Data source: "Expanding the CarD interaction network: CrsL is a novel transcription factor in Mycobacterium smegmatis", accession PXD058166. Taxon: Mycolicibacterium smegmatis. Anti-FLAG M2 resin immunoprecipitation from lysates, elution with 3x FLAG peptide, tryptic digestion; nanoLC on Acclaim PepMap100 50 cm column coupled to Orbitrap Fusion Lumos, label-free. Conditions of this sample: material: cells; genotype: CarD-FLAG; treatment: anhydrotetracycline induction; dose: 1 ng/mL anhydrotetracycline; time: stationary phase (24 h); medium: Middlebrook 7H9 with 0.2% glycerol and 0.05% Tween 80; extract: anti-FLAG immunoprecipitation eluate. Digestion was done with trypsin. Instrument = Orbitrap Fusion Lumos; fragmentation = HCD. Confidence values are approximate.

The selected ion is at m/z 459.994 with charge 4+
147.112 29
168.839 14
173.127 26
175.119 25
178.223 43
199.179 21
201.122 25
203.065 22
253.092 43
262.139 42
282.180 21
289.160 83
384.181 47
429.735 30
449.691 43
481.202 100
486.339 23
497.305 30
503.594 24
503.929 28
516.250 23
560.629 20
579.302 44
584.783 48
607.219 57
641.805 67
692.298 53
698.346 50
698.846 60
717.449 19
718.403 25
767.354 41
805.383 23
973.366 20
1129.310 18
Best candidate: TGGLLLNHC[+57.0215]ITRPDNR
Certainty: 0.99
Elemental formula: C76H129N27O24S; Calculated mass: 1835.9424 Da; Bonds covered: 8 of 15; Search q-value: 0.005; From protein: Cyclopropane fatty-acyl-phospholipid synthase (MSMEI_6119, I7FML1); Residues: 303-318; Precursor neutral mass: 1835.947 Da
Fragment ions: 175.119 y1 | 289.160 y2 | 503.594 y12 3+ | 503.929 y12 3+ isotope | 516.250 y8 2+ | 579.302 y15 3+ | 584.783 y9 2+ | 641.805 y10 2+ | 698.346 y11 2+ | 698.846 y11 2+ isotope